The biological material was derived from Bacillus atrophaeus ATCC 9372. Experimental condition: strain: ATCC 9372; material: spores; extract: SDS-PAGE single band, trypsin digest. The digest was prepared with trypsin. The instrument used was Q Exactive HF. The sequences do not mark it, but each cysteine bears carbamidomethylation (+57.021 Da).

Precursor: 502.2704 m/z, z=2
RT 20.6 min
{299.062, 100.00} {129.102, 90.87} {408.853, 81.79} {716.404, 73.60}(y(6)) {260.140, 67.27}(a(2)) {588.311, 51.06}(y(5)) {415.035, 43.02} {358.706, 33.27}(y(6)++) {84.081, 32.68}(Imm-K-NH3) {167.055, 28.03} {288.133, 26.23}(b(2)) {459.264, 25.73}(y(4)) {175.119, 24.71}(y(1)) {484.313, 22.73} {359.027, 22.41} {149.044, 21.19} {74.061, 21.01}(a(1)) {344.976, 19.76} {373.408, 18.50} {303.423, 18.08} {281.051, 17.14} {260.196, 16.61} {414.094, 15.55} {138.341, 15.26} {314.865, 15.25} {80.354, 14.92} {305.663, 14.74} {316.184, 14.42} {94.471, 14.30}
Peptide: TWKEQGVR (99%)
PTMs: none | Molecular formula: C44H70N14O13 | Monoisotopic mass: 1002.5247 Da | Mass error: +1.6 ppm | Matched intensity: 37% | Cleavages seen: 4 of 7 | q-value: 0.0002 | Source protein: Lyase (BATR1942_08790, A0ABM5LXT6) | Protein's organism: Bacillus atrophaeus | Residues the ladder does not order: T1-W2, Q5-V7